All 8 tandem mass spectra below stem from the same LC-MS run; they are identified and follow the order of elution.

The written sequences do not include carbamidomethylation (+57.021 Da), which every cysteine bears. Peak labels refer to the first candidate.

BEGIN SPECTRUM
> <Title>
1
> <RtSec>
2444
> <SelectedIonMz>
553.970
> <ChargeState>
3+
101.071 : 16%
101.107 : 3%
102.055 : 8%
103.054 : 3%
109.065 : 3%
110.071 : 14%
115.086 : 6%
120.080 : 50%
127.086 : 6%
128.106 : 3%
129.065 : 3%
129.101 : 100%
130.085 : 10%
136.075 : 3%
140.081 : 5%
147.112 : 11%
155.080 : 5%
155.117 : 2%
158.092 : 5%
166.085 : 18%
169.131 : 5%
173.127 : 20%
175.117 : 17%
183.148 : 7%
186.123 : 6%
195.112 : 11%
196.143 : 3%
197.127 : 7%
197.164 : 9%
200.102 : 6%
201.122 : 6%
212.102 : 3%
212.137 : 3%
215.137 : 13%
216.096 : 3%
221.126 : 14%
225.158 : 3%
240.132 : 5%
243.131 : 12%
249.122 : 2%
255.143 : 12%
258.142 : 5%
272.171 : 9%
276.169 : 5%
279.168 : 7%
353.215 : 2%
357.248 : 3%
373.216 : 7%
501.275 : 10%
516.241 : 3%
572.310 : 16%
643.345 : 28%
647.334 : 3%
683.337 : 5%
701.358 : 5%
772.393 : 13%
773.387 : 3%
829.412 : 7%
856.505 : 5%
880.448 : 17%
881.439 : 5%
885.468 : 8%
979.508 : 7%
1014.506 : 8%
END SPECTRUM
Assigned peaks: 120.080: F immonium | 643.345: y(6) | 175.117: y(1) | 572.310: y(5) | 101.071: Q immonium | 772.393: y(7) | 255.143: y(2)-NH3 | 501.275: y(4) | 272.171: y(2) | 885.468: y(8) | 102.055: E immonium | 1014.506: y(9) | 373.216: y(3) | 158.092: y(1)-NH3 | 701.358: y(12)-NH3++ | 101.107: a(1) | 225.158: b(2)-NH3 | 353.215: b(3)-H2O
Best candidate: KLEFKELEAAQTPR (confidence 99%)
PTMs: none
Chemical formula: C74H122N20O23
Theoretical neutral mass: 1658.8992 Da
Stretches of unproven order: K1-K5

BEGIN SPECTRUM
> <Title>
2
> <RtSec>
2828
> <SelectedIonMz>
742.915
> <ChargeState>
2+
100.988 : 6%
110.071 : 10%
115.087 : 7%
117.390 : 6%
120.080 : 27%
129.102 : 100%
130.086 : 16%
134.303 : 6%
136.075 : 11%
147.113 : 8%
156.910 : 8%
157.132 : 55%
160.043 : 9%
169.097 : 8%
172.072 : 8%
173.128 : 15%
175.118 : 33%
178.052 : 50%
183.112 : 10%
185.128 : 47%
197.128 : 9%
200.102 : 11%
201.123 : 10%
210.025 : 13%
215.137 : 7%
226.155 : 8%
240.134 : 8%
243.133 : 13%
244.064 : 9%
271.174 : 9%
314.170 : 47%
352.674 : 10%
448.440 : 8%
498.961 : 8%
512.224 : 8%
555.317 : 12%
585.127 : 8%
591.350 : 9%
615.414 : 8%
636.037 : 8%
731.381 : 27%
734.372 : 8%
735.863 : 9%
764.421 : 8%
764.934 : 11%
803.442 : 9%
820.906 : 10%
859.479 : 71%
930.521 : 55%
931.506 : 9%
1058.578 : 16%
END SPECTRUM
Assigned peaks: 129.102: y(1)-H2O | 859.479: y(7) | 157.132: a(2) | 930.521: y(8) | 185.128: b(2) | 314.170: b(3) | 1058.578: y(9) | 130.086: y(1)-NH3 | 555.317: b(5) | 147.113: y(1)
Best candidate: ALELQAPTVMQRK (confidence 99%)
PTMs: none
Chemical formula: C64H113N19O19S
Theoretical neutral mass: 1483.8181 Da
Stretches of unproven order: A1-L2, P7-R12

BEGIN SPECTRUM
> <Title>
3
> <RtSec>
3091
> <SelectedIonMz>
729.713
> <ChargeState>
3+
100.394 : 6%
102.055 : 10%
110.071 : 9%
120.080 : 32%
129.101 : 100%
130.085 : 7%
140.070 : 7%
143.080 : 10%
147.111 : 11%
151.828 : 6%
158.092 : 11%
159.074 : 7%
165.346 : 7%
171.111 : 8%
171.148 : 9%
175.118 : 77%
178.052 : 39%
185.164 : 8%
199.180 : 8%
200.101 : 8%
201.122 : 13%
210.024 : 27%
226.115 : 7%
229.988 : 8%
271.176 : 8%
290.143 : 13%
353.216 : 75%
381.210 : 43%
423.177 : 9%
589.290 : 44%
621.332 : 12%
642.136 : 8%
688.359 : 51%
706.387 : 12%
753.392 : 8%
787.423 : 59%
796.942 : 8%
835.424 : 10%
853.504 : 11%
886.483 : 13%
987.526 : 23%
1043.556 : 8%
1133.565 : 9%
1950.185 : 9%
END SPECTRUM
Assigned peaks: 175.118: y(1) | 353.216: a(4) | 787.423: y(7) | 688.359: y(6) | 589.290: y(5) | 381.210: b(4) | 987.526: y(9) | 290.143: y(2) | 886.483: y(8) | 158.092: y(1)-NH3 | 102.055: E immonium | 753.392: y(13)++
Best candidate: [Gln->pyro-Glu]-QGLVVSDKM[Oxidation]DKTVVVAVEDR (confidence 90%)
PTMs: cyclisation to pyroglutamate on the N-terminus and oxidation on M9
Chemical formula: C93H159N25O33S
Theoretical neutral mass: 2186.1253 Da
Stretches of unproven order: Q1-V4, V5-D7, K8-K11, A16-E18

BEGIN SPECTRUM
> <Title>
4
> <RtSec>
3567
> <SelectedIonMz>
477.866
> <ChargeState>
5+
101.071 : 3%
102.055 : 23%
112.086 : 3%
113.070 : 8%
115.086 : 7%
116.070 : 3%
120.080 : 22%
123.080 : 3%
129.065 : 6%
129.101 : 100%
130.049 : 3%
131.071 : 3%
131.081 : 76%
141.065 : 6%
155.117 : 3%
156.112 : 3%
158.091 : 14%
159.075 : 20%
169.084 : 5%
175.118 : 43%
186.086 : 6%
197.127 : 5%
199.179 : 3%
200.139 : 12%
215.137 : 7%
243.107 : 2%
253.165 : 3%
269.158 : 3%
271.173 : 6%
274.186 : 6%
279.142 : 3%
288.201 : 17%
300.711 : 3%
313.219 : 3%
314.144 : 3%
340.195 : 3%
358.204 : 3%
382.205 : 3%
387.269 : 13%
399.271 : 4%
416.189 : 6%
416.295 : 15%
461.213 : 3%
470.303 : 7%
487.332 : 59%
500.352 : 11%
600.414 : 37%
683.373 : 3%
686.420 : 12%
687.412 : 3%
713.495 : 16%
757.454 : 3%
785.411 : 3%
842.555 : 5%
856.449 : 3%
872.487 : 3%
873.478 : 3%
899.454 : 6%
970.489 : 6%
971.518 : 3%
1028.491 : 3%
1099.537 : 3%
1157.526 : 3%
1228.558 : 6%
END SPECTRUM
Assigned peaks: 131.081: a(2) | 487.332: y(4) | 175.118: y(1) | 600.414: y(5) | 102.055: E immonium | 159.075: b(2) | 288.201: y(2) | 713.495: y(6) | 416.295: y(3) | 158.091: y(1)-NH3 | 200.139: y(3)-NH3++ | 470.303: y(4)-NH3 | 129.065: internal AG | 271.173: y(2)-NH3 | 141.065: b(2)-H2O | 399.271: y(3)-NH3 | 358.204: internal AGTK | 313.219: internal LAK | 112.086: R-NH3 immonium | 101.071: internal AG-CO | 300.711: y(5)++
Best candidate: SAGTKASELRELGNEELLAKLR (confidence 90%)
PTMs: none
Chemical formula: C101H177N31O35
Theoretical neutral mass: 2384.3023 Da
Stretches of unproven order: S1-A2, G3-E16

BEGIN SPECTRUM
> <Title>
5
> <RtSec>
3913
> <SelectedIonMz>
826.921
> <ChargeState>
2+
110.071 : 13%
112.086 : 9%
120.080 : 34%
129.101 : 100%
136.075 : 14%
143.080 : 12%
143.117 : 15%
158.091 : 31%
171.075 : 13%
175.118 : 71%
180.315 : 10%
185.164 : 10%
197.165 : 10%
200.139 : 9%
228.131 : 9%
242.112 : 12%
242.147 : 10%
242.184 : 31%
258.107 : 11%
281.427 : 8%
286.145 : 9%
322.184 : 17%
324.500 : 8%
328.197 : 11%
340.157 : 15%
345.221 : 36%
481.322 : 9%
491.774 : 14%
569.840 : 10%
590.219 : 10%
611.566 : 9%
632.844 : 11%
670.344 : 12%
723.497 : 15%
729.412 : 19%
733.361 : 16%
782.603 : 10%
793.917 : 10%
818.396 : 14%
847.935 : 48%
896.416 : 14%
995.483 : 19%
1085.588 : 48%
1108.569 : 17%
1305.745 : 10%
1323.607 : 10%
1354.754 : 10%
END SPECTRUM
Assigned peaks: 175.118: y(1) | 345.221: y(3) | 158.091: y(1)-NH3 | 995.483: y(9) | 1108.569: y(10) | 733.361: y(7) | 136.075: Y immonium | 896.416: y(8) | 818.396: parent-NH3++ | 171.075: b(2)-H2O | 242.112: b(3)-H2O | 632.844: y(11)++ | 328.197: y(3)-NH3 | 112.086: R-NH3 immonium
Best candidate: STAERIVYGAMEGLR (confidence 99%)
PTMs: none
Chemical formula: C70H117N21O23S
Theoretical neutral mass: 1651.8352 Da
Stretches of unproven order: S1-E4, G9-E12, G13-L14

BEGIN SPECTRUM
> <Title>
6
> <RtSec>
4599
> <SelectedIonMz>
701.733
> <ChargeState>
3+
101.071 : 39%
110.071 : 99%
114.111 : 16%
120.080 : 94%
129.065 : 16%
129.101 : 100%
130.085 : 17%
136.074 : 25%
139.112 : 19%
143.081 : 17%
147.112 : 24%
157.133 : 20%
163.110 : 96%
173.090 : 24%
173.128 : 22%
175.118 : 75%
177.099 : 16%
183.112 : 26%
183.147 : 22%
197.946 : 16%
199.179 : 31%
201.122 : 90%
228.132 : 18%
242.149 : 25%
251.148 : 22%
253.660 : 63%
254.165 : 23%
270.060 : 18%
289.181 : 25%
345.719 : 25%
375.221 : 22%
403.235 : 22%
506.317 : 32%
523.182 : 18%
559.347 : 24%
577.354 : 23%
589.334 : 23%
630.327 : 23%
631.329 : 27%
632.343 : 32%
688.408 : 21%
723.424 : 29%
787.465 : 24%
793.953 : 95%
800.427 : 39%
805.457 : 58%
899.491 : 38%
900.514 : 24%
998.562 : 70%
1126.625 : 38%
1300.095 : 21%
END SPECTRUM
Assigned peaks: 129.101: y(1)-H2O | 110.071: H immonium | 120.080: b(2)-NH3++ | 253.660: b(4)++ | 805.457: b(7) | 101.071: Q immonium | 506.317: b(4) | 289.181: b(5)++ | 345.719: b(6)++ | 559.347: b(5)-H2O | 147.112: y(1) | 577.354: b(5) | 375.221: y(3) | 403.235: b(7)++ | 130.085: y(1)-NH3
Best candidate: RVLHALDQQQAIELLLDK (confidence 90%)
PTMs: none
Chemical formula: C93H159N27O28
Theoretical neutral mass: 2102.1848 Da
Stretches of unproven order: R1-H4, Q8-L15, L16-D17

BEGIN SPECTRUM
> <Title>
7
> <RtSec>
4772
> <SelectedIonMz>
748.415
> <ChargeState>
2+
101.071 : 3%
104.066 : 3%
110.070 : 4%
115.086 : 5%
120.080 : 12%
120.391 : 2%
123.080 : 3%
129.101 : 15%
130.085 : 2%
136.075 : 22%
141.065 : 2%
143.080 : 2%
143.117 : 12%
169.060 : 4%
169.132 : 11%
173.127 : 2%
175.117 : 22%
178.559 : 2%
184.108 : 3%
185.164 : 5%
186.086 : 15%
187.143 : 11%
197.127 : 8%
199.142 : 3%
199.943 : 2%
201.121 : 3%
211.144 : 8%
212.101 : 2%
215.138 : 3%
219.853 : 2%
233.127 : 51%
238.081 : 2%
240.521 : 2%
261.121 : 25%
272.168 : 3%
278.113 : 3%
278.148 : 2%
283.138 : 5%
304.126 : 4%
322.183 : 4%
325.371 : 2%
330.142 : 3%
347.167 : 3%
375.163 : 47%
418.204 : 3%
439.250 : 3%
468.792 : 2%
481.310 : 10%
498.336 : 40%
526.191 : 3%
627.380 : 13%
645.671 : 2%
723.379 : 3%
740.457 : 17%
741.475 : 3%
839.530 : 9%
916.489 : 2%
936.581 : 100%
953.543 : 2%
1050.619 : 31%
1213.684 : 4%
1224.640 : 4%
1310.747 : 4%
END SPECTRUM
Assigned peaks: 936.581: y(8) | 233.127: internal PY-CO | 375.163: internal NPY | 498.336: y(4) | 1050.619: y(9) | 261.121: internal PY | 136.075: Y immonium | 175.117: y(1) | 740.457: y(6) | 186.086: b(2) | 627.380: y(5) | 169.132: internal PV-CO | 481.310: y(4)-NH3 | 839.530: y(7) | 197.127: internal PV | 211.144: internal PL | 283.138: b(3) | 1310.747: y(11) | 169.060: b(2)-NH3 | 1213.684: y(10) | 184.108: internal NP-CO | 278.113: internal YN | 439.250: internal PVLE | 468.792: y(8)++ | 212.101: internal NP
Best candidate: ANPYNPVLEPLLR (confidence 99%)
PTMs: none
Chemical formula: C69H110N18O19
Theoretical neutral mass: 1494.8195 Da
Stretches of unproven order: A1-N2, P10-L12

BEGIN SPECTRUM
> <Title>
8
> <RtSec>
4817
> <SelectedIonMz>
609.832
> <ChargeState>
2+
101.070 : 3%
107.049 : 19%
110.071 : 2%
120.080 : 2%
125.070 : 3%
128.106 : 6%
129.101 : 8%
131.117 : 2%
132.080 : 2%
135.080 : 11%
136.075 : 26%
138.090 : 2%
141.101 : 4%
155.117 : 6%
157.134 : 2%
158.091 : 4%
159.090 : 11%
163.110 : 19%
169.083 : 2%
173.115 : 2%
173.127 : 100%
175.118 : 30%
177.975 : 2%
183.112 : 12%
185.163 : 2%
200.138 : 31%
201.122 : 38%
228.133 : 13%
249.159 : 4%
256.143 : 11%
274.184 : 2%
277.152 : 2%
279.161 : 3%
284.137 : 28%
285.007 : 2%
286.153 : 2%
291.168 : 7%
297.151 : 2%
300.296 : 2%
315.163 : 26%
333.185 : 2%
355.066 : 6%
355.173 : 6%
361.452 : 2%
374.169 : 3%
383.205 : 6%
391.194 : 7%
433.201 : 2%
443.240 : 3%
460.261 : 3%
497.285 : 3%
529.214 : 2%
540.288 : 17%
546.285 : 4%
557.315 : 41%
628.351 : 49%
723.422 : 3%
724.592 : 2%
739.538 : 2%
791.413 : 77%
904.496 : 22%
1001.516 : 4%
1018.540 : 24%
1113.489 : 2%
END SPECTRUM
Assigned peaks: 173.127: a(2) | 791.413: y(6) | 628.351: y(5) | 557.315: y(4) | 201.122: b(2) | 200.138: internal LN-CO | 175.118: y(1) | 284.137: internal PW | 136.075: Y immonium | 315.163: b(3) | 1018.540: y(8) | 904.496: y(7) | 540.288: y(4)-NH3 | 228.133: internal LN | 183.112: b(2)-H2O | 159.090: W immonium | 256.143: internal PW-CO | 391.194: internal NLY | 383.205: internal PWV | 355.173: internal APW | 249.159: internal LY-CO | 1001.516: y(8)-NH3 | 158.091: y(1)-NH3 | 443.240: y(3)-NH3 | 460.261: y(3) | 274.184: y(2) | 297.151: b(3)-H2O | 277.152: internal LY | 286.153: internal WV
Best candidate: SLNLYAPWVR (confidence 99%)
PTMs: none
Chemical formula: C58H87N15O14
Theoretical neutral mass: 1217.6557 Da
Stretches of unproven order: S1-L2

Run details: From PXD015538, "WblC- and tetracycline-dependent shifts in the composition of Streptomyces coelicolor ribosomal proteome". Sample origin: Streptomyces coelicolor A3(2). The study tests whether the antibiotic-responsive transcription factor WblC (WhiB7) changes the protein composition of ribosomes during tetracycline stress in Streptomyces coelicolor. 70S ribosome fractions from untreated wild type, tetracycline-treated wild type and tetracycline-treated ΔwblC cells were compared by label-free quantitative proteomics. YEME cultures treated with 0.25 µg/ml tetracycline for 2 h; 70S ribosomes purified by sucrose gradient, urea denatured, reduced, alkylated, trypsin digested, C18 cleaned; nanoLC C18 100 min gradient, Q Exactive HCD, label-free quantification in MaxQuant. Sample details: strain: A3(2); material: 70S ribosome fraction; genotype: wblC deletion mutant; treatment: tetracycline; dose: 0.25 µg/ml; time: 2 h. The proteins had been digested by trypsin. Instrument used: Q Exactive. Fragmentation used: HCD.